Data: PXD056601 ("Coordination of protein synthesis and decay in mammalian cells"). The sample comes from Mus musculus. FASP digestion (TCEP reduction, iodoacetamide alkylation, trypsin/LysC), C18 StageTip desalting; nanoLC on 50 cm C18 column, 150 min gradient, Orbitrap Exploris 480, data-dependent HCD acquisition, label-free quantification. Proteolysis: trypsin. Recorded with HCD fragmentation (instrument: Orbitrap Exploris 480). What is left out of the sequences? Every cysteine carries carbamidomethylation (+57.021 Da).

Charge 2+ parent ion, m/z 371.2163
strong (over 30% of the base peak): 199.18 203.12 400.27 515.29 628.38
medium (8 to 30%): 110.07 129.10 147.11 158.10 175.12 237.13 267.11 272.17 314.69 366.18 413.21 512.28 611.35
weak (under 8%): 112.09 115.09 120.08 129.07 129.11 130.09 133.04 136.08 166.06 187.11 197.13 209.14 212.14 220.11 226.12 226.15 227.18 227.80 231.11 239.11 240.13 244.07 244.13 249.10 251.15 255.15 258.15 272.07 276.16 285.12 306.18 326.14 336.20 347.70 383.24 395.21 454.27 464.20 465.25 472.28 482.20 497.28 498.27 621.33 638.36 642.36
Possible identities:
#1 VSTHLGK [0.90]
Monoisotopic mass: 740.4181 Da; Bond coverage: 4 of 6; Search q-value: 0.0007; From protein: Transmembrane protein 65 (Tmem65, Q4VAE3); Protein positions: 197-203; Organism: Mus musculus; Measured neutral mass: 740.418 Da; Order taken from the database: H4-G6
Peak annotations: [(110.07, "immonium H"), (129.10, "y1-H2O"), (130.09, "y1-NH3"), (147.11, "y1"), (187.11, "b2"), (454.27, "y4"), (642.36, "y6")]